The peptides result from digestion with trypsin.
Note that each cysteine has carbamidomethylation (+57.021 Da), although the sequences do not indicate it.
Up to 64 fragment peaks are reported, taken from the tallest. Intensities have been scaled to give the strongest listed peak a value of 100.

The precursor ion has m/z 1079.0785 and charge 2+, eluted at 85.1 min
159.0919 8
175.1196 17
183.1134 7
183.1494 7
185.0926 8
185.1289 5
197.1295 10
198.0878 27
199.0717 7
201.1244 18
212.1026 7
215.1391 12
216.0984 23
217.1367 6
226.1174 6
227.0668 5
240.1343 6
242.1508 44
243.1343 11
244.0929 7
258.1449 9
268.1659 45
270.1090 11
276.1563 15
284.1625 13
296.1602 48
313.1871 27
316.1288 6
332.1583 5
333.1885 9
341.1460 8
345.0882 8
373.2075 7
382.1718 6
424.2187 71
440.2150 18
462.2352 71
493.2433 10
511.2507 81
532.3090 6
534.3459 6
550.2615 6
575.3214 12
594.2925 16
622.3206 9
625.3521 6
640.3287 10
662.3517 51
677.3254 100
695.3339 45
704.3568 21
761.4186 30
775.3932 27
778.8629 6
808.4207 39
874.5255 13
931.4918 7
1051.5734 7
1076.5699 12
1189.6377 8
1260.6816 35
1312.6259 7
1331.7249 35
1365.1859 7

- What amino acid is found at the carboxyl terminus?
  The residue is lysine (K).

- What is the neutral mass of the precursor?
  Evaluating 2 × (m/z − 1.00728) gives 2156.142 Da.

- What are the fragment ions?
  276.1563 (y2); 462.2352 (y3); 575.3214 (y4); 662.3517 (y5); 761.4186 (y6); 1260.6816 (y11); 1331.7249 (y12); 931.4918 (y17^2); 296.1602 (b3); 424.2187 (b4); 511.2507 (b5); 258.1449 (y2-H2O); 493.2433 (b5-H2O); 594.2925 (b6-H2O); 695.3339 (b7-H2O); 808.4207 (b8-H2O); 268.1659 (a3); 183.1134 (internal TV-H2O); 185.1289 (internal AI); 197.1295 (internal TI-H2O); 198.0878 (internal QS-H2O); 201.1244 (internal TV); 215.1391 (internal TI); 216.0984 (internal QS); 242.1508 (internal IQ); 313.1871 (internal AIQ); 316.1288 (internal WE); 159.0919 (imm(W))

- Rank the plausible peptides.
  1) [Gln->pyro-Glu]-QAIQSTTIAGETVIVSIWEK, very high, 99%

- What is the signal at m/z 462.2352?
  At m/z 462.2352 the ion is y3, which denotes the last 3 residues (WEK), charge 1+.

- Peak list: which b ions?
  b3, b4 and b5.